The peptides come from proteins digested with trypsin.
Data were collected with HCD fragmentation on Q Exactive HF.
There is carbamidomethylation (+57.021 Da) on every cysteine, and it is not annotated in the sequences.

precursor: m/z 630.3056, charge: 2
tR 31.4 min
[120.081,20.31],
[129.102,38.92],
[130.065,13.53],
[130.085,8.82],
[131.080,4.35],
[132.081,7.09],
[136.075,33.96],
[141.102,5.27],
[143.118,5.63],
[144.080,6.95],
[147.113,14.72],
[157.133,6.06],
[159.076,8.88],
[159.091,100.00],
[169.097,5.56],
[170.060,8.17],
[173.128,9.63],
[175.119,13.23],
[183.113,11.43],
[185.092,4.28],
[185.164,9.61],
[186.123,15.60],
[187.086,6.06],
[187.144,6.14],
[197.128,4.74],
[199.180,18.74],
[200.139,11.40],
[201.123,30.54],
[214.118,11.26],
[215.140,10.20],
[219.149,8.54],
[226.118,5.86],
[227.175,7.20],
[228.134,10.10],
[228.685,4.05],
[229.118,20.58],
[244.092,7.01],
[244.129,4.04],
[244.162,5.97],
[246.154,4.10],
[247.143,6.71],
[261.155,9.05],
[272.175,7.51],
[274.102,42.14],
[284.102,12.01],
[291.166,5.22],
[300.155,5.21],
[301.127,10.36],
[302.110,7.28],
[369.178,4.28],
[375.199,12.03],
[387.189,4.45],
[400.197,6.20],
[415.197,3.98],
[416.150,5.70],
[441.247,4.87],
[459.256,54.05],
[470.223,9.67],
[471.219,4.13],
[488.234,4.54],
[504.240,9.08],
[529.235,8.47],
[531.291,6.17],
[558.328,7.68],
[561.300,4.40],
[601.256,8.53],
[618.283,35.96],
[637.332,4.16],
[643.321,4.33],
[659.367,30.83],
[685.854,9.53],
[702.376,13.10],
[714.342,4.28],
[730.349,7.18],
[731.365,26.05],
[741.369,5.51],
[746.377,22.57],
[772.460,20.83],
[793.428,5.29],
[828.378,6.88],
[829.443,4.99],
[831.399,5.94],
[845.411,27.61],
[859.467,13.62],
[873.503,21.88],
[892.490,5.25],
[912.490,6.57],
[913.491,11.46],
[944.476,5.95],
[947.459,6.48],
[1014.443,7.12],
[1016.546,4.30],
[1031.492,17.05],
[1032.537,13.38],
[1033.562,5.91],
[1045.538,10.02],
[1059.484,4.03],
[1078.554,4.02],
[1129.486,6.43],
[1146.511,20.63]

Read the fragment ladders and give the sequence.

In neutral form, the 2+ precursor at m/z 630.3056 has a mass of 1258.597 Da.

The y series is read from the C-terminus and starts from water plus a proton (19.018):
y1 147.113: +128.095 = K
y2 261.155: +114.042 = N
y3 375.199: +114.044 = N
y4 504.240: +129.041 = E
y5 618.283: +114.043 = N
y6 731.365: +113.082 = L/I
y7 845.411: +114.046 = N
y8 1031.492: +186.081 = W
y9 1146.511: +115.019 = D
From the end of the y ladder to the whole peptide (MH+): 113.09 = L/I

The b-ion series, read from the N-terminus, with a start of 1.007 (one proton):
b2 229.118: +228.111 = maybe D + L/I, or E + V, or M + P; order not shown
b3 415.197: +186.079 = W
b4 529.235: +114.038 = N

IDWNINENNK matches; calculated mass 1258.594 Da. Caveat: nothing in these steps tells L from I.

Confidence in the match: very high, 99%
Ions assigned: y1-H2O 129.102, y1-NH3 130.085, y1 147.113, imm(W) 159.091, a2 201.123, b2 229.118, y2-NH3 244.129, y2 261.155, y3 375.199, b3 415.197, internal NINE 471.219, y4 504.240, b4 529.235, y5-NH3 601.256, y5 618.283, y6-NH3 714.342, y6 731.365, y7-NH3 828.378, y7 845.411, y8 1031.492, y9-NH3 1129.486, y9 1146.511